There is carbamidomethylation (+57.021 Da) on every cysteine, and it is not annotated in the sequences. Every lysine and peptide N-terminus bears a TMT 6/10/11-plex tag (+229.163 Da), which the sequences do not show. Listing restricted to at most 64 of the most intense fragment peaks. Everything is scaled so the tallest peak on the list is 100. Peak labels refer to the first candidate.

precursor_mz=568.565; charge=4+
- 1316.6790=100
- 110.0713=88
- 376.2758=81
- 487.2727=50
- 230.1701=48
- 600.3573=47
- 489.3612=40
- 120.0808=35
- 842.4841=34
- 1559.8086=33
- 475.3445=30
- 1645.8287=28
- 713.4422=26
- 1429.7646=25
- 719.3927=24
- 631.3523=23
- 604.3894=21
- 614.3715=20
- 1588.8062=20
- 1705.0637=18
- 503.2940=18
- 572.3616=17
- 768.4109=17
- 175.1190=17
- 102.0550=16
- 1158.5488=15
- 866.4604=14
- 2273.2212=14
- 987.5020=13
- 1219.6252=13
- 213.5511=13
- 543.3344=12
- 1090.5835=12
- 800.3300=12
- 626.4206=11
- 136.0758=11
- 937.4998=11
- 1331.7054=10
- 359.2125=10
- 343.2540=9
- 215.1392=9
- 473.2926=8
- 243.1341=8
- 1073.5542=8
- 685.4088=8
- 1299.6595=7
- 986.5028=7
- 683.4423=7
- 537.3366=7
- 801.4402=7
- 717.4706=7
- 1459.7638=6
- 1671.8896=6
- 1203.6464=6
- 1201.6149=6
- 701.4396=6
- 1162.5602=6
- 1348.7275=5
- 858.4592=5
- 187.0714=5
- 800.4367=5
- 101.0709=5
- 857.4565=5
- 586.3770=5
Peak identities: y1 376.2758 | y2 489.3612 | y3 626.4206 | y4 683.4423 | y8 1219.6252 | y9 1316.6790 | y10 1429.7646 | y12 1671.8896 | b1 359.2125 | b2 487.2727 | b3 600.3573 | b4 713.4422 | b5 842.4841 | b8 1203.6464 | b9 1331.7054 | b10 1459.7638 | b11 1588.8062 | b12 1645.8287 | y8-H2O 1201.6149 | y9-NH3 1299.6595 | a3 572.3616 | internal EG 187.0714 | internal LE-CO 215.1392 | internal LE 243.1341 | immonium Q 101.0709 | immonium E 102.0550 | immonium H 110.0713 | intact tag 230.1701
What it could be:
* EQLLELPEQQEGHLK with a sodium ion in place of a proton (+21.982 Da) (unlocalised) (confidence 0.90)
From protein: Involucrin (IVL, P07476); Taxon: Homo sapiens; Observed mass: 2270.231 Da

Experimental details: organism=Homo sapiens. Sample details: material: esophageal biopsy; multiplexed: Barrett's esophagus, paired adjacent normal and non-Barrett's control biopsies. Protease for the digest: trypsin. Acquisition instrument: Q Exactive HF-X. Fragments with a clear isotope pattern were recalculated as singly charged ions.